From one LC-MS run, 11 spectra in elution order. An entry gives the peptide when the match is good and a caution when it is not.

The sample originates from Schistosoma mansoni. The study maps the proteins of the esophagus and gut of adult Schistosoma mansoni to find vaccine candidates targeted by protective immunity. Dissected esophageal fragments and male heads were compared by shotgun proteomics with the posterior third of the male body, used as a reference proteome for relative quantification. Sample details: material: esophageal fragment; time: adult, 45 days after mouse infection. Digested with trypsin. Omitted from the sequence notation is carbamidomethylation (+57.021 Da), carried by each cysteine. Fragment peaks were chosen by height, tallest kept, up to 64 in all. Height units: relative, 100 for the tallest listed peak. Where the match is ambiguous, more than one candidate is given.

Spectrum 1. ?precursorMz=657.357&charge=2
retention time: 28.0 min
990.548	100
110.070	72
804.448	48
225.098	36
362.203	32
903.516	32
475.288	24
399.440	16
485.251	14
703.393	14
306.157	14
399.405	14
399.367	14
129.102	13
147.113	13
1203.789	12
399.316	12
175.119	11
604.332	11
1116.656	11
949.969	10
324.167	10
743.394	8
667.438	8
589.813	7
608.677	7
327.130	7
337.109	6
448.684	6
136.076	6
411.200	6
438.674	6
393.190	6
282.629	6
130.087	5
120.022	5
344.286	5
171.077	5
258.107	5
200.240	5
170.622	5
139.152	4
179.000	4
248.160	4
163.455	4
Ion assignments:
mz,ion
110.070,imm(H)
129.102,y(1)-H2O
130.087,y(1)-NH3
147.113,y(1)
225.098,int. SH
248.160,y(2)
324.167,b(3)
362.203,y(4)
393.190,b(4)-H2O
411.200,b(4)
475.288,y(5)
604.332,y(6)
703.393,y(7)
804.448,y(8)
903.516,y(9)
990.548,y(10)
Possible sequences:
1) VSHSVTVEIGGTK [99%]
Organism: Schistosoma mansoni

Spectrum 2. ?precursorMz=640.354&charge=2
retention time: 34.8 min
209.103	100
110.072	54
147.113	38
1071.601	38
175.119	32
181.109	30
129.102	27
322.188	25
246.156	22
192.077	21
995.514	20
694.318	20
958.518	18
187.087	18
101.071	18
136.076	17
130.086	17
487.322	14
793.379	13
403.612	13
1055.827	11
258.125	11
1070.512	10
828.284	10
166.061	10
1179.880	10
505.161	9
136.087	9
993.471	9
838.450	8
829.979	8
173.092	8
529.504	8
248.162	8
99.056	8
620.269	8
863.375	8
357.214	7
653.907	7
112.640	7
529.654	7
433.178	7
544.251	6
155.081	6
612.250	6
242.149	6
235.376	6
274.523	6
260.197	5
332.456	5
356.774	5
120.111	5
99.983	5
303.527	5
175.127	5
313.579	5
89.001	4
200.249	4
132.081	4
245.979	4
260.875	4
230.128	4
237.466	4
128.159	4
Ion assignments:
mz,ion
101.071,imm(Q)
110.072,imm(H)
129.102,y(1)-H2O
130.086,y(1)-NH3
147.113,y(1)
181.109,a(2)
209.103,b(2)
242.149,int. LQ
322.188,b(3)
357.214,y(3)-NH3
487.322,y(4)
694.318,b(6)
793.379,b(7)
958.518,y(8)
1071.601,y(9)
Possible sequences:
1) AHLENEVLQVK [99%]

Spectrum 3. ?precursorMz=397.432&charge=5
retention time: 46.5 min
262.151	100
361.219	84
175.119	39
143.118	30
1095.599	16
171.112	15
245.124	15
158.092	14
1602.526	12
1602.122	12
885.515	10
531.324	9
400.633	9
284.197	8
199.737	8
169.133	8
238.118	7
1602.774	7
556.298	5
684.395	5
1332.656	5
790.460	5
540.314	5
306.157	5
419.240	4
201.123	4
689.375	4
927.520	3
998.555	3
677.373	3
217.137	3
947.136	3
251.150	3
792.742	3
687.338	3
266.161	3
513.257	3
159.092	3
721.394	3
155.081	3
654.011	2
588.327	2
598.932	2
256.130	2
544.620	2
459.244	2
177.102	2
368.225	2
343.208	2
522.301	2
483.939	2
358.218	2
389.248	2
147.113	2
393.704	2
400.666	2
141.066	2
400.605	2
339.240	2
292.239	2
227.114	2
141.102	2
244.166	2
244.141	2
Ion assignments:
mz,ion
143.118,a(2)
155.081,int. PG
158.092,y(1)-NH3
171.112,b(2)
175.119,y(1)
201.123,int. TV
238.118,int. PGT-H2O
244.141,y(2)-H2O
245.124,y(2)-NH3
251.150,int. HI
256.130,int. PGT
262.151,y(2)
266.161,int. HK
284.197,b(3)
306.157,int. PAH
343.208,y(3)-H2O
361.219,y(3)
419.240,int. PAHI
459.244,int. AHIH
531.324,y(5)
556.298,int. PAHIH
677.373,b(13)^2
684.395,int. PAHIHK
885.515,y(9)
Possible sequences:
1) IGIMPAHIHKPGTVGIVSR [90%]
Organism: Schistosoma mansoni

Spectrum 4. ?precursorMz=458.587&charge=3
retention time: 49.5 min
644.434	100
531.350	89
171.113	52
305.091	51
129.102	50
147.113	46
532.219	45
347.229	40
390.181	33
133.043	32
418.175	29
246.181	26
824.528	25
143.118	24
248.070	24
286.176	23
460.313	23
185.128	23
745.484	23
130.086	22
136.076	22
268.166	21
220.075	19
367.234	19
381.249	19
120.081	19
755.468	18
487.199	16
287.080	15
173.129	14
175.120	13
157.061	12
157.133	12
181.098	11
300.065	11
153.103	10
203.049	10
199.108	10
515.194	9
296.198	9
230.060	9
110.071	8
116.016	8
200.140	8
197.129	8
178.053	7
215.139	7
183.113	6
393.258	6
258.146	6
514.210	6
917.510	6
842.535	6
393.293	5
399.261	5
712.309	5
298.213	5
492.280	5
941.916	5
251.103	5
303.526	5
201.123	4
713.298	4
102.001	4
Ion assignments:
mz,ion
129.102,y(1)-H2O
130.086,y(1)-NH3
133.043,a(1)
143.118,int. GI-CO
147.113,y(1)
157.133,int. IA-CO
171.113,int. GI
173.129,int. TV-CO
181.098,int. PT-H2O
183.113,int. TV-H2O
185.128,int. IA
197.129,int. TI-H2O
199.108,int. PT
201.123,int. TV
215.139,int. TI
220.075,a(2)
230.060,b(2)-H2O
246.181,y(2)
248.070,b(2)
258.146,int. SGI
268.166,int. TIA-H2O
286.176,int. TIA
287.080,b(3)-H2O
298.213,int. IAL
305.091,b(3)
347.229,y(3)
390.181,a(4)
399.261,int. TIAL
418.175,b(4)
460.313,y(4)
514.210,b(5)-H2O
515.194,b(5)-NH3
531.350,y(5)
532.219,b(5)
644.434,y(6)
712.309,b(7)-H2O
713.298,b(7)-NH3
745.484,y(7)
824.528,y(8)-H2O
842.535,y(8)
Possible sequences:
1) CSGINPTIALTVK [99%]

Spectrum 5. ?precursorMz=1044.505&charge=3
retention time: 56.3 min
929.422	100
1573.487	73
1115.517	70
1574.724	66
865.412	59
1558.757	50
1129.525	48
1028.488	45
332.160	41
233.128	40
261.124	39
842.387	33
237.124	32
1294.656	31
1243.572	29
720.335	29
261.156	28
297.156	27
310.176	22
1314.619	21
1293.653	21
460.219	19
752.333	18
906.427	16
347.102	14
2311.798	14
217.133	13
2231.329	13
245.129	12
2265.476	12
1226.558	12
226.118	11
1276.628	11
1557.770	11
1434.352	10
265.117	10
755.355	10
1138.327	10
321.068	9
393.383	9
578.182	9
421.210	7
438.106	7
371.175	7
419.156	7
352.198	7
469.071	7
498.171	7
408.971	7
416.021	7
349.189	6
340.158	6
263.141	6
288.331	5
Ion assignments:
mz,ion
217.133,int. PF-CO
233.128,int. PY-CO
237.124,a(2)
245.129,int. PF
261.124,int. PY
265.117,b(2)
310.176,y(2)
332.160,int. APY
352.198,int. THL
421.210,y(3)-H2O
460.219,int. PYAQ
755.355,y(6)
842.387,y(7)
929.422,y(8)
1028.488,y(9)
1115.517,y(10)
1129.525,b(10)
1226.558,b(11)
1243.572,y(11)
1276.628,y(23)-NH3^2
1314.619,y(12)
1557.770,b(14)
1574.724,y(14)
Possible sequences:
1) YTPSNTNTHLPFLAPYAQSVSSTNTEYK [90%]

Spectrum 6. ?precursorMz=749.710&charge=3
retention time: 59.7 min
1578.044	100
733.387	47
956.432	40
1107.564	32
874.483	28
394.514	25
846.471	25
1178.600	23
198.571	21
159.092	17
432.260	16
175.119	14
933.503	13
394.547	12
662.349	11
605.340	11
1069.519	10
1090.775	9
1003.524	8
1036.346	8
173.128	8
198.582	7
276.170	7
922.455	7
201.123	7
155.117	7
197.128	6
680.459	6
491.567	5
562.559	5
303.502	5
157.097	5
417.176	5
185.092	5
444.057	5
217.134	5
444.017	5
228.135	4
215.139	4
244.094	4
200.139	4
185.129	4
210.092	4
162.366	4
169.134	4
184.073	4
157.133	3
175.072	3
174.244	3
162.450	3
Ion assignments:
mz,ion
157.133,int. AI-CO
159.092,imm(W)
173.128,int. SL-CO
175.072,int. SS
185.129,int. AI
201.123,int. SL
276.170,b(2)
417.176,int. TEW
432.260,y(3)
662.349,y(5)
733.387,y(6)
846.471,y(7)
933.503,y(8)
956.432,b(9)
1069.519,b(10)
1107.564,y(10)
1178.600,y(11)
Possible sequences:
1) FKTFGCGSAIASSSLATEWVK [90%]
Organism: Schistosoma mansoni

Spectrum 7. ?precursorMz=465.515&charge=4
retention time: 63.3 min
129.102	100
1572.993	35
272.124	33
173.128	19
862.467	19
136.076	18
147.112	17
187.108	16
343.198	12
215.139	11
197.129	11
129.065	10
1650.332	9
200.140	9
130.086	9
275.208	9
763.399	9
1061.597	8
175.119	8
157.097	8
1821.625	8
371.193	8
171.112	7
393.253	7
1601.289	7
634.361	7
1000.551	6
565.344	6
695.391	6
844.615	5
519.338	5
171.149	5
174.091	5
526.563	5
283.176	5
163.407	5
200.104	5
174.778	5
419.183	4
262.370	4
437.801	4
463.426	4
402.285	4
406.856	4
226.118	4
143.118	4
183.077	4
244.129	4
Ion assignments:
mz,ion
129.065,int. GA
129.102,a(2)
130.086,y(1)-NH3
147.112,y(1)
157.097,b(2)
200.140,int. AK
244.129,a(3)
272.124,b(3)
275.208,y(2)
343.198,a(4)
371.193,b(4)
519.338,y(4)
634.361,y(5)
695.391,y(13)^2
763.399,y(6)
862.467,y(7)
1061.597,y(9)
Possible sequences:
1) VGDVVGASIAKVEDMIKK [99%]
Organism: Schistosoma mansoni

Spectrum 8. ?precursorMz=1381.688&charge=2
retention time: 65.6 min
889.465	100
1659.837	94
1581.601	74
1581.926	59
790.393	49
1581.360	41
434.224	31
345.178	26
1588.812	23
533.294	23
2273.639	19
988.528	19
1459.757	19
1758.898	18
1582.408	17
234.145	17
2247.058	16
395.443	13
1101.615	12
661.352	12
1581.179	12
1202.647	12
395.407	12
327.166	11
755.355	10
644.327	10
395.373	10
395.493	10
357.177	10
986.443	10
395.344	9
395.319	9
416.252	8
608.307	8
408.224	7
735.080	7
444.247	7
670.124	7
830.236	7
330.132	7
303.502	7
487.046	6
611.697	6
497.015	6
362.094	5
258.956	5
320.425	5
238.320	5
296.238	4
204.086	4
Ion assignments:
mz,ion
234.145,y(2)
327.166,b(4)-H2O
330.132,int. AEE
345.178,b(4)
357.177,int. VEQ
416.252,a(5)
434.224,y(4)
444.247,b(5)
533.294,y(5)
644.327,b(7)
661.352,y(6)
755.355,b(8)-H2O
790.393,y(7)
889.465,y(8)
986.443,b(11)-H2O
988.528,y(9)
1101.615,y(10)
1202.647,y(11)
1459.757,y(13)
1588.812,y(14)
1659.837,y(15)
1758.898,y(16)
Possible sequences:
1) STVGVAEESGSVAEQETLVVEQVAESK [99%]

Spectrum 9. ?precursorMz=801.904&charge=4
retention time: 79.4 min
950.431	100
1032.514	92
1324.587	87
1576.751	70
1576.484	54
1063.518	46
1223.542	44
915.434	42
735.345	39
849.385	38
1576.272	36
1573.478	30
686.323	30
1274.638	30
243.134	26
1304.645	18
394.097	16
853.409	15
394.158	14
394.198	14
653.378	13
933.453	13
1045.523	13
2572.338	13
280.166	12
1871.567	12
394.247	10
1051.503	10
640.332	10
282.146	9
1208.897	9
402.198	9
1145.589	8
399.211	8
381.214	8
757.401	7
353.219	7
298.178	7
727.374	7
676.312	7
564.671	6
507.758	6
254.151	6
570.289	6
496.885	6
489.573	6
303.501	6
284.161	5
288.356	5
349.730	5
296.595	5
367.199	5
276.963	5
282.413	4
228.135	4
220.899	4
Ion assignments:
mz,ion
243.134,int. IE
280.166,int. PTV-H2O
282.146,int. PSP
284.161,int. SPV
298.178,int. PTV
381.214,int. PSPV
399.211,y(3)
402.198,b(4)
507.758,b(9)-H2O^2
686.323,y(6)
735.345,b(6)
849.385,y(7)
915.434,b(8)-H2O
933.453,b(8)
950.431,y(8)
1032.514,b(9)
1063.518,y(9)
1145.589,b(10)
1223.542,y(10)
1274.638,b(11)
1324.587,y(11)
Possible sequences:
1) DTGKFWPTVIELLPSPVTCITYSAESHR [90%]
Organism: Schistosoma mansoni

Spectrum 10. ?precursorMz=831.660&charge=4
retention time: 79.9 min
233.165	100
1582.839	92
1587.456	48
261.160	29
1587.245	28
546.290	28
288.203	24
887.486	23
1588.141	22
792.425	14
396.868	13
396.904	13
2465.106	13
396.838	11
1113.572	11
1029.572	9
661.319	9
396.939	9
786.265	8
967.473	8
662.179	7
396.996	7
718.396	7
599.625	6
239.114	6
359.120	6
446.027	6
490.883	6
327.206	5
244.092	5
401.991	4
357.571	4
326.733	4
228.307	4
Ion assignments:
mz,ion
233.165,a(2)
239.114,int. TH
244.092,int. EN
261.160,b(2)
288.203,y(2)
359.120,int. NED
546.290,y(4)
661.319,y(5)
887.486,y(7)
1582.839,y(13)
Possible sequences:
1) LFENEDITHIEGDIDPVRDLDIIDEELR [60%]

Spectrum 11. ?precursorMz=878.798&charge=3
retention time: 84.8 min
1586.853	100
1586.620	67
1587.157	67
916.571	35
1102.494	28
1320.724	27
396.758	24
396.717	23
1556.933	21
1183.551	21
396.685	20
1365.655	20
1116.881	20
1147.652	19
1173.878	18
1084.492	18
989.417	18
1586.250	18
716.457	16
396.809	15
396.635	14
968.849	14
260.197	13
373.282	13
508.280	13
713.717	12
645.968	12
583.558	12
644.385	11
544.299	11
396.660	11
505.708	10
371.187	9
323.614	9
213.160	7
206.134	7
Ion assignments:
mz,ion
260.197,y(2)
373.282,y(3)
716.457,y(6)
916.571,y(8)
989.417,b(11)
1084.492,b(12)-H2O
1102.494,b(12)
1183.551,b(13)-H2O
1320.724,y(12)
Possible sequences:
1) SGTINGEDASGLVISSTESLETLLIK [90%]
Organism: Schistosoma mansoni